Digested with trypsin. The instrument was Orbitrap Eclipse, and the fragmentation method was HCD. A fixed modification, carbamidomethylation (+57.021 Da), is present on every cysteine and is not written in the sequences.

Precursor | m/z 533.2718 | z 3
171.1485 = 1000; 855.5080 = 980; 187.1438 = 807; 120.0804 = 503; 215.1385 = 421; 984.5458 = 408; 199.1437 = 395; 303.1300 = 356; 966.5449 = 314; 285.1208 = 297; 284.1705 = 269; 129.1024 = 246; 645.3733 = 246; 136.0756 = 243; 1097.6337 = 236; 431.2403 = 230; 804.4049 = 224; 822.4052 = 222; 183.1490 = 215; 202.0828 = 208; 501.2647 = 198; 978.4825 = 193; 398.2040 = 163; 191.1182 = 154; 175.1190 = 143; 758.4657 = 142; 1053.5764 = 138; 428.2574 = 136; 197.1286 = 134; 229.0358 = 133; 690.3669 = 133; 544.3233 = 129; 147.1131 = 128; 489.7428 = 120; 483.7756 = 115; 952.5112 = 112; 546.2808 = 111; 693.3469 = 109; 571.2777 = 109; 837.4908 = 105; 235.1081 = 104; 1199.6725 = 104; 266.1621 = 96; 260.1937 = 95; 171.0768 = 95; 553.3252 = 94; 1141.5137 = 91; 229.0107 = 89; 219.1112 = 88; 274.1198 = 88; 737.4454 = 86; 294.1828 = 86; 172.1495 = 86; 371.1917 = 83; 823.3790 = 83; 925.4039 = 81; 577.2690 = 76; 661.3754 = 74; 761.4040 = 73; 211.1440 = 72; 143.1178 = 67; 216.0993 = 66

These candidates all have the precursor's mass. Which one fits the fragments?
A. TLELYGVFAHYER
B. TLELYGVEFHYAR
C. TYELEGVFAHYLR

B fits best. Matches (b and y ions) = 6 for A, 8 for B and 2 for C.

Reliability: 0.99
What each peak is:
a2: 187.1438
immonium F: 120.0804
b2: 215.1385
immonium Y: 136.0756
y6: 822.4052
y8: 978.4825
y1: 175.1190
b2-H2O: 197.1286
y8^2+: 489.7428
y4: 546.2808
y5: 693.3469
y9^2+: 571.2777
Likely also present: VVSNTIEPLTLFHK (3+, m/z 533.30): y1 147.1131, b2 199.1437, y2 284.1705, y3 431.2403, b5 501.2647, y4 544.3233, y5 645.3733, y7 855.5080, y9 1097.6337